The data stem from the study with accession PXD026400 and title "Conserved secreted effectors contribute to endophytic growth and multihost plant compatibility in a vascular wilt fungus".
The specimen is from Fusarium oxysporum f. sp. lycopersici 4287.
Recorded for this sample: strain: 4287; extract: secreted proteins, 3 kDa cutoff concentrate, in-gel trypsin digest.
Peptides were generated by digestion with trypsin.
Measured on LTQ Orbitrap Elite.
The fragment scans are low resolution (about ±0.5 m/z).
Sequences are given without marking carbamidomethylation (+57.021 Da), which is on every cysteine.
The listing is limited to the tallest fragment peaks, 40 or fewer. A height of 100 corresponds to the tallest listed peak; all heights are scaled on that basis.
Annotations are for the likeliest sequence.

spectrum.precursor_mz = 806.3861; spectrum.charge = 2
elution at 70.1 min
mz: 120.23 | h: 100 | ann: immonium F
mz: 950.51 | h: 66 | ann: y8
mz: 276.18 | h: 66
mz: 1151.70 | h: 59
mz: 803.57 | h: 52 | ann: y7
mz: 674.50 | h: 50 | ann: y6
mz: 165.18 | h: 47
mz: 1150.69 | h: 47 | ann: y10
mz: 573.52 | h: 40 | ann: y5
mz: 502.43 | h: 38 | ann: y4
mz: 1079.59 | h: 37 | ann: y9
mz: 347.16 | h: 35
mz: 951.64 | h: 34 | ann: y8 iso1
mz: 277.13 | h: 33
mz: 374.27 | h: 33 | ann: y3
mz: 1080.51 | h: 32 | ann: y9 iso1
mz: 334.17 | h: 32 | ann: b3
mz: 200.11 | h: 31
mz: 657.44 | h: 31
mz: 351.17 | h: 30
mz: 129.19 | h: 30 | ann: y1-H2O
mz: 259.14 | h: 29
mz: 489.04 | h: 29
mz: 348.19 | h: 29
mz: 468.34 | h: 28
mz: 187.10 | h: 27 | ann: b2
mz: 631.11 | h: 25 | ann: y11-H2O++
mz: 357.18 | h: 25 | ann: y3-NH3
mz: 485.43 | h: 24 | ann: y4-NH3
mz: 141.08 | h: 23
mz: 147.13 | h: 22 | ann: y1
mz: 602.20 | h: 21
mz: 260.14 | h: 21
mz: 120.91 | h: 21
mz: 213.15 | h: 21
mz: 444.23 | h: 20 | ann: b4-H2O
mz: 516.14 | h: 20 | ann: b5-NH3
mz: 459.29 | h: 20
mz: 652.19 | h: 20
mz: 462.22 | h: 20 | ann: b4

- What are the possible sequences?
  ADFQAEFETAQNLK
Confidence: 99%
Other candidates: nothing close

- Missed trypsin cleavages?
  None.

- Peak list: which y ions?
  y1, y3, y4, y5, y6, y7, y8, y9 and y10.

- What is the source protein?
  Glucan endo-1,3-beta-glucosidase eglC (FOXG_06041, A0A0J9UVY2), residues 39 to 52.